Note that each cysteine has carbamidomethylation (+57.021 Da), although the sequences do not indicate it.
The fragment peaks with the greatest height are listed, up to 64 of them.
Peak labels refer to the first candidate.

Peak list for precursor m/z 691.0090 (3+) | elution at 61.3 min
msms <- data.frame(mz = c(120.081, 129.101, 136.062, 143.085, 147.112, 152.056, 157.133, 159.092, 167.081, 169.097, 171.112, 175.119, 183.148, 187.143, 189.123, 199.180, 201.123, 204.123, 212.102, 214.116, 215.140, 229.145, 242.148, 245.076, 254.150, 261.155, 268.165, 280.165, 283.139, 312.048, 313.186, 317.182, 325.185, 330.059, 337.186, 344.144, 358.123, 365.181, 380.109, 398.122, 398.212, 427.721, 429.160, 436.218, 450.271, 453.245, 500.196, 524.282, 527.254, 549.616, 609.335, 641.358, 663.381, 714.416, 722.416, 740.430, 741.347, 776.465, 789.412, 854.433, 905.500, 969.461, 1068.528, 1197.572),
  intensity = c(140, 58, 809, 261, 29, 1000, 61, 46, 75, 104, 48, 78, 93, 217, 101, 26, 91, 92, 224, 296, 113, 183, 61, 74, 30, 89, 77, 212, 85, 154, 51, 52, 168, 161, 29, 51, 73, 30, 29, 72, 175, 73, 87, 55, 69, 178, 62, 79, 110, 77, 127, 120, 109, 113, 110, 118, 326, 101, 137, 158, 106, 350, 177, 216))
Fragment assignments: none
Leading candidate: no confident match

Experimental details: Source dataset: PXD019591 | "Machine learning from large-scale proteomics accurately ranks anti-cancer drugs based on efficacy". The sample is from Homo sapiens. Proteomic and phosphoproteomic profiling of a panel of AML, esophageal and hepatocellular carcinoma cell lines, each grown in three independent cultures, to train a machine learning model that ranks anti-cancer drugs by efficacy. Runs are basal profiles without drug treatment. Recorded for this sample: material: cancer cell line. Protease: trypsin. The spectra were recorded on Q Exactive Plus.